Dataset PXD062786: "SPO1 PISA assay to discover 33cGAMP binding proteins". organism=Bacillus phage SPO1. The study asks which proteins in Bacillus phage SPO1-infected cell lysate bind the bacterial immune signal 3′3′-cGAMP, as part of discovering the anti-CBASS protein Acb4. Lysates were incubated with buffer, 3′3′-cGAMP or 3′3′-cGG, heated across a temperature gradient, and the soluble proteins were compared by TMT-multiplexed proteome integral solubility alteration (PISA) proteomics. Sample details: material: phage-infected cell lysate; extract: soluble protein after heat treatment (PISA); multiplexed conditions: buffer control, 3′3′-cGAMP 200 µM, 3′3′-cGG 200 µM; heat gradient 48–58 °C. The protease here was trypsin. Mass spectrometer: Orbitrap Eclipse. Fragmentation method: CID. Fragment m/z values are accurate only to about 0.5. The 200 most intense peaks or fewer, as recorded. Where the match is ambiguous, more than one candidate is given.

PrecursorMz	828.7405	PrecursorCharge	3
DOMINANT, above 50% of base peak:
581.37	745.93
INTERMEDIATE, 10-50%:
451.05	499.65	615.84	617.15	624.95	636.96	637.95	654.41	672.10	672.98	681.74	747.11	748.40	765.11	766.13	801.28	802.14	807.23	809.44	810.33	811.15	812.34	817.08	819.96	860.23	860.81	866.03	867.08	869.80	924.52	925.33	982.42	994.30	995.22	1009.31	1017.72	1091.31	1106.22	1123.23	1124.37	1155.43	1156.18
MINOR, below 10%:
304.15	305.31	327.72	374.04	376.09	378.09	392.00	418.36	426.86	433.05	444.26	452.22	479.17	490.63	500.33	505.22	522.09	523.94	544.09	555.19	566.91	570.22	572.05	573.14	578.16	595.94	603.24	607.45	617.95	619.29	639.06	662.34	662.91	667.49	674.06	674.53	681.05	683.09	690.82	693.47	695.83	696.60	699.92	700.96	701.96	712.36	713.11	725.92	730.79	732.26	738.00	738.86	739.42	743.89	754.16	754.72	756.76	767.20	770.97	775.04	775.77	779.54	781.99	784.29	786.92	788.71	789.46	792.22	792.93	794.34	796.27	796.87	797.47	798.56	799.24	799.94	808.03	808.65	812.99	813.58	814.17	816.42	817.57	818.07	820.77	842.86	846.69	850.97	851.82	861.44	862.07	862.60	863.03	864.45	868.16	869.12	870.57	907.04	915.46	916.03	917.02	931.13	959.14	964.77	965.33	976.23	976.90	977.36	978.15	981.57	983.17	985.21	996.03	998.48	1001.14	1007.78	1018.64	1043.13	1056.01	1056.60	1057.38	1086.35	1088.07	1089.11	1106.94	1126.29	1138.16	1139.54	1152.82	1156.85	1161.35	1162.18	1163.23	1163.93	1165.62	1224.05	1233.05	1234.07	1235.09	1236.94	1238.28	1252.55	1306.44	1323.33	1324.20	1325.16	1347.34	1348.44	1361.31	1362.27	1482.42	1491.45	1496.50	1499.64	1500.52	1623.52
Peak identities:
y3 451.05
y4 522.09
y5 636.96
y6 765.11
y7 866.03
y8 994.30
y9 1123.23
y11 1323.33
b2 555.19
b3 654.41
b6 998.48
b6(2+) 499.65
b7 1161.35
b7(2+) 581.37
b8(2+) 624.95
b9(2+) 681.74
b10(2+) 745.93
b11(2+) 810.33
b12(2+) 860.23
b13(2+) 924.52
b14(2+) 982.42
b15(2+) 1017.72
b16(2+) 1091.31
b17(2+) 1155.43
y9-NH3 1106.22
b13-H2O(2+) or y15(2+) 915.46
y3+i 452.22
y6+i 766.13
y8+i 995.22
y9+i 1124.37
Likeliest peptide: [TMTpro]-HLVTDQYSLEQTQDAM[Oxidation]ER (almost certain, 99%)
Mods: a TMTpro tag on the N-terminus and oxidation on M16
Elemental formula: C98[13C]7H167N27[15N]2O38S
Monoisotopic mass: 2483.1923 Da
Mass error: +3.0 ppm
Share of listed intensity explained: 39%
Observed mass: 2483.200 Da